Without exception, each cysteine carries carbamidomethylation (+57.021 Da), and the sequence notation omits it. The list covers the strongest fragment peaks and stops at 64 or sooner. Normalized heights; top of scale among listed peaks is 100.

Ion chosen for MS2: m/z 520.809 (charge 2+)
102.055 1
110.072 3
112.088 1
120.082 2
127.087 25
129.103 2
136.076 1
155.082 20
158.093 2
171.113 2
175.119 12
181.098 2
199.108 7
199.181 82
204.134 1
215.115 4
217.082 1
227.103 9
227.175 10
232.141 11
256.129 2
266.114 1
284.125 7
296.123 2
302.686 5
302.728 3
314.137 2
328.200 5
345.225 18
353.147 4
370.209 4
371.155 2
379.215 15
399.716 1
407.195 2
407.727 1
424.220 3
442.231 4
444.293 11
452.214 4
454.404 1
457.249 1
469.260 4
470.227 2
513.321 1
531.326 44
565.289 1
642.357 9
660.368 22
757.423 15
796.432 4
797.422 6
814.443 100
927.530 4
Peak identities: 102.055 = Imm-E; 112.088 = Imm-R-NH3; 127.087 = internal-GP-CO; 155.082 = internal-GP; 158.093 = y1-NH3; 171.113 = internal-IG; 175.119 = y1; 199.108 = internal-PE-CO; 199.181 = a2; 215.115 = y2-NH3; 217.082 = internal-ES; 227.103 = internal-PE; 227.175 = b2; 232.141 = y2; 266.114 = internal-GPE-H2O; 284.125 = internal-GPE; 296.123 = internal-PES-H2O; 314.137 = internal-PES; 328.200 = y3-NH3; 345.225 = y3; 370.209 = y7-H2O++; 371.155 = internal-GPES; 379.215 = y7++; 407.727 = y8++; 444.293 = y4; 513.321 = y5-H2O; 531.326 = y5; 642.357 = y6-H2O; 660.368 = y6; 757.423 = y7; 796.432 = y8-H2O; 797.422 = y8-NH3; 814.443 = y8; 927.530 = y9
Ranked matches:
* LIGPESVIGR [0.99]
Monoisotopic mass: 1039.6026 Da
Matched intensity: 90%
Bond coverage: 9 of 9
Source protein: Superoxide dismutase [Cu-Zn] (sod-1, P07509)
Neutral mass: 1039.603 Da

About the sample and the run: Source organism: Neurospora crassa. Digestion protease: trypsin. Spectra from Q Exactive.